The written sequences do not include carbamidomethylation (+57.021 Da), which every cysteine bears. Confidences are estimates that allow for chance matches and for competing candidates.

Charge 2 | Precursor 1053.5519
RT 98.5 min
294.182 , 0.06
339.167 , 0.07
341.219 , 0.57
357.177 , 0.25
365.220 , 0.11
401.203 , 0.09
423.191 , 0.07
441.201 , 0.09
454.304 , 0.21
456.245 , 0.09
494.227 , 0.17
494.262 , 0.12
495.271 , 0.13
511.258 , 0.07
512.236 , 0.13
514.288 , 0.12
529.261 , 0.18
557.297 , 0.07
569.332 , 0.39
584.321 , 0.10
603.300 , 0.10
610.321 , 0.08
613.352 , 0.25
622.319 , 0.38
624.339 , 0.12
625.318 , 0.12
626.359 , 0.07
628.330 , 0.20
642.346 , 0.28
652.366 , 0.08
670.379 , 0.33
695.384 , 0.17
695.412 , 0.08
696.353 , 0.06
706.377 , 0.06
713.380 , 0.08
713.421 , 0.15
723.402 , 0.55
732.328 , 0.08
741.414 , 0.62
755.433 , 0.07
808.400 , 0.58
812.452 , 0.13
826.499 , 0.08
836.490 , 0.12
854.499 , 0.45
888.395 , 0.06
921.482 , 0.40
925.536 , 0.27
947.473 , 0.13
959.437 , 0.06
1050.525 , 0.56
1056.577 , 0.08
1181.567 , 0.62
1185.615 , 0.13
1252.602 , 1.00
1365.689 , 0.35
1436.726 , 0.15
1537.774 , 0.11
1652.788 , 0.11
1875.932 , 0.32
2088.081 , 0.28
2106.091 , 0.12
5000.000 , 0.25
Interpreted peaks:
294.182,y2 +FK
365.220,y3 +A
494.262,y4 +E
622.319,y5 +Q
808.400,y6 +W
921.482,y7 +L
1050.525,y8 +E
1181.567,y9 +M
1252.602,y10 +A
1365.689,y11 +I
1436.726,y12 +A
1537.774,y13 +T
1652.788,y14 +D
947.473,y16++ +QL
341.219,b3 +LVQ
454.304,b4 +L
569.332,b5 +D
670.379,b6 +T
741.414,b7 +A
854.499,b8 +I
925.536,b9 +A
1056.577,b10 +M
1185.615,b11 +E
1875.932,y16-H2O
652.366,b6-H2O
723.402,b7-H2O
836.490,b8-H2O
713.421,a7
826.499,a8
2106.091,precursor
357.177,QLD internal
401.203,LDTA internal
456.245,VQLD internal
Proposed sequence: LVQLDTAIAMELWQEAFK (almost certain, 99%)
Modifications: none | Molecular formula: C97H152N22O28S | Calculated mass: 2105.0867 Da | Precursor mass error: +1.2 ppm | Backbone bonds with an ion: 15 of 17 | Neutral mass: 2105.089 Da

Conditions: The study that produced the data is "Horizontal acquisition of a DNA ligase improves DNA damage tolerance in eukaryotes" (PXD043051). The analysed material came from Adineta vaga. Recorded for this sample: material: whole animal soluble protein extract. Protein cleavage by trypsin. Instrument: timsTOF Pro.